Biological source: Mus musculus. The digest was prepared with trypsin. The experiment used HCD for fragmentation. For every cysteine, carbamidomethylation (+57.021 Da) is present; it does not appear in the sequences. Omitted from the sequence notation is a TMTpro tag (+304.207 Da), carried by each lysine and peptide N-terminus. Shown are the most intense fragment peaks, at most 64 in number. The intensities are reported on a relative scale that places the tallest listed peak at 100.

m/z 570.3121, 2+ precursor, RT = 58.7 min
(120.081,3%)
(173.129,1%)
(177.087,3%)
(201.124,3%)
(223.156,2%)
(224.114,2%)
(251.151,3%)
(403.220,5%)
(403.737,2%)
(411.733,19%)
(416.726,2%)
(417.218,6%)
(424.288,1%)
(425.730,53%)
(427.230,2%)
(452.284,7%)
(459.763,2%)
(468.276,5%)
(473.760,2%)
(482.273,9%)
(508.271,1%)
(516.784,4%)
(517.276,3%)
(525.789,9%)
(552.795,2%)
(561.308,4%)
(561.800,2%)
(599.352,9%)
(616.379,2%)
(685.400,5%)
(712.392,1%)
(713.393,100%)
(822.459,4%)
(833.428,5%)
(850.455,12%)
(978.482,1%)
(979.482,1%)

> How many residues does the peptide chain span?
A total of 7 residues.

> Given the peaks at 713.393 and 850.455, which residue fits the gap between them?
The two peaks differ by 137.062; this matches histidine (H), residue mass 137.059.

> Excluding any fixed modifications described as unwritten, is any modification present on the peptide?
No, nothing to report.

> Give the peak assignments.
  120.081 immonium F
  173.129 internal LS-CO
  177.087 y2
  201.124 internal LS
  223.156 internal HL-CO
  251.151 internal HL
  416.726 b4-H2O++
  417.218 b4-NH3++
  424.288 a1
  425.730 b4++
  427.230 y4
  452.284 b1
  473.760 b5-NH3++
  482.273 b5++
  516.784 b6-H2O++
  517.276 b6-NH3++
  525.789 b6++
  561.308 precursor-H2O++
  561.800 precursor-NH3++
  599.352 b2
  685.400 a3
  713.393 b3
  822.459 a4
  833.428 b4-NH3
  850.455 b4

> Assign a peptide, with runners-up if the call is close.
FFNHLSA
Conf.: very strong, 98%